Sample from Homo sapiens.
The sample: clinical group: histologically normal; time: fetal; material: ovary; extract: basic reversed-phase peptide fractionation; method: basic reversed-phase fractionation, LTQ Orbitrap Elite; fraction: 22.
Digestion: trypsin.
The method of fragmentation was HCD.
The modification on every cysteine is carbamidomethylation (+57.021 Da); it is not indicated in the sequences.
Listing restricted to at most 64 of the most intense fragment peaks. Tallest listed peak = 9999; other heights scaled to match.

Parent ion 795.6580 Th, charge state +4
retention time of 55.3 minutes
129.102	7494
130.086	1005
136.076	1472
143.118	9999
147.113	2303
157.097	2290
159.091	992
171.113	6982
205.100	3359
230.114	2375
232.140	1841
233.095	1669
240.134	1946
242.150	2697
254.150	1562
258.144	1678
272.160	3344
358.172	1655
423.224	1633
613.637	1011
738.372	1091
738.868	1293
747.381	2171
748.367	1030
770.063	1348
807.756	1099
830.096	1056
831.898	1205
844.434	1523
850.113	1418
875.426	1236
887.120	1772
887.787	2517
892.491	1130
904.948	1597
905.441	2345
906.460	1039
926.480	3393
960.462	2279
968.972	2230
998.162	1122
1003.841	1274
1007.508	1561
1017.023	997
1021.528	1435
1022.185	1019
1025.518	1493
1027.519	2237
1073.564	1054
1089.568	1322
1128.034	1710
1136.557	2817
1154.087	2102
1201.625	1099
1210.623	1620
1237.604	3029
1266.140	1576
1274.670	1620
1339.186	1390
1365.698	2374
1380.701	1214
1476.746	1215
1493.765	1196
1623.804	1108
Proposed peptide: VATMTQQLEKLQWEQKTDEERLAFEK
Confidence: high, 99%
Chemical formula: C139H223N37O46S
Precursor error: +1.9 ppm
Matched intensity: 73%
Source protein: Structural maintenance of chromosomes protein 1B (SMC1B, Q8NDV3)
Residues: 386-411
Species: Homo sapiens
Residues whose order the peaks leave open: T5-Q6, W13-E14, E20-A23, F24-E25
Peaks accounted for:
129.102	7494 (y1-H2O)
130.086	1005 (y1-NH3)
136.076	1472 (n/a)
143.118	9999 (a2)
147.113	2303 (y1)
157.097	2290 (n/a)
159.091	992 (W immonium)
171.113	6982 (b2)
205.100	3359 (internal TM-CO)
230.114	2375 (internal TQ)
232.140	1841 (n/a)
233.095	1669 (internal TM)
240.134	1946 (n/a)
242.150	2697 (internal QL)
254.150	1562 (b3-H2O)
258.144	1678 (y2-H2O)
272.160	3344 (b3)
358.172	1655 (internal TQQ)
423.224	1633 (y3)
613.637	1011 (n/a)
738.372	1091 (y12-H2O 2+)
738.868	1293 (y12-NH3 2+)
747.381	2171 (y12 2+)
748.367	1030 (n/a)
770.063	1348 (n/a)
807.756	1099 (n/a)
830.096	1056 (n/a)
831.898	1205 (n/a)
844.434	1523 (n/a)
850.113	1418 (y20 3+)
875.426	1236 (n/a)
887.120	1772 (n/a)
887.787	2517 (n/a)
892.491	1130 (y7)
904.948	1597 (y14 2+)
905.441	2345 (n/a)
906.460	1039 (n/a)
926.480	3393 (y22 3+)
960.462	2279 (y15-NH3 2+)
968.972	2230 (y15 2+)
998.162	1122 (n/a)
1003.841	1274 (y24 3+)
1007.508	1561 (n/a)
1017.023	997 (n/a)
1021.528	1435 (y8)
1022.185	1019 (n/a)
1025.518	1493 (y16 2+)
1027.519	2237 (y25 3+)
1073.564	1054 (n/a)
1089.568	1322 (y17 2+)
1128.034	1710 (n/a)
1136.557	2817 (y9)
1154.087	2102 (y18 2+)
1201.625	1099 (y19-H2O 2+)
1210.623	1620 (y19 2+)
1237.604	3029 (y10)
1266.140	1576 (y20-NH3 2+)
1274.670	1620 (y20 2+)
1339.186	1390 (n/a)
1365.698	2374 (y11)
1380.701	1214 (y22-NH3 2+)
1476.746	1215 (y12-NH3)
1493.765	1196 (y12)
1623.804	1108 (n/a)